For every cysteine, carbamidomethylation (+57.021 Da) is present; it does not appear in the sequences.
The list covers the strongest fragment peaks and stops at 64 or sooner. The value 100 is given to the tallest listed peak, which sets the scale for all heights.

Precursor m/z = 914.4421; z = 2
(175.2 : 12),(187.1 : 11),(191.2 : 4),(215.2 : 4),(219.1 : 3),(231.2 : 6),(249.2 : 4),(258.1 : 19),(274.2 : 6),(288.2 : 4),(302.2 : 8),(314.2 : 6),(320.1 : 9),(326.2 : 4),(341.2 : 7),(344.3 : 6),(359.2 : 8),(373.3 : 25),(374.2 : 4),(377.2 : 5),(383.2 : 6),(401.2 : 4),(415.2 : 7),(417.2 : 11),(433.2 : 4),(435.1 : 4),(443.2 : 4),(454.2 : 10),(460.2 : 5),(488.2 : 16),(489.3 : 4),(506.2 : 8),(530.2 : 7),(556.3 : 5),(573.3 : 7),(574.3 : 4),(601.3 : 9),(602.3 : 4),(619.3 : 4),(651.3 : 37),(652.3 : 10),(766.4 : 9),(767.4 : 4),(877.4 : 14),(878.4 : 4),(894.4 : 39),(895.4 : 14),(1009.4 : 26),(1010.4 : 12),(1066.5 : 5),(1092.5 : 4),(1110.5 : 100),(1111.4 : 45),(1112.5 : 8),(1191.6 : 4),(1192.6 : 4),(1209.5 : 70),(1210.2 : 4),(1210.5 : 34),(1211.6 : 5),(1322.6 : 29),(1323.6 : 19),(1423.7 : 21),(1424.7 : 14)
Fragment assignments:
* 175.2 = y1
* 274.2 = y2
* 373.3 = y3
* 651.3 = y5
* 766.4 = y6
* 894.4 = y7
* 1009.4 = y8
* 1110.5 = y9
* 1209.5 = y10
* 1322.6 = y11
* 1423.7 = y12
* 187.1 = b2
* 258.1 = b3
* 506.2 = b5
* 619.3 = b6
* 877.4 = y7-NH3
* 1092.5 = y9-H2O
* 1191.6 = y10-H2O
* 1192.6 = y10-NH3
* 601.3 = b6-H2O
* 377.2 = a4
* 488.2 = b5-H2O or y4
* 374.2 = y3 M+1
* 652.3 = y5 M+1
* 767.4 = y6 M+1
* 878.4 = y7-NH3 M+1
* 895.4 = y7 M+1
* 1010.4 = y8 M+1
* 1111.4 = y9 M+1
* 1424.7 = y12 M+1
Peptide candidates:
1. ADAFTLVTDQDYDVVR (prob. 0.99)
Molecular formula: C80H122N20O29; Precursor error: +0.5 ppm; Protein's organism: Trichodesmium erythraeum; Precursor neutral mass: 1826.870 Da

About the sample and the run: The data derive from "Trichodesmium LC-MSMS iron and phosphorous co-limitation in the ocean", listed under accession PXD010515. Source organism: Trichodesmium erythraeum IMS101. Sample details: strain: IMS101. The protease here was trypsin. Measured on Orbitrap Fusion. Fragment m/z values are accurate only to about 0.5.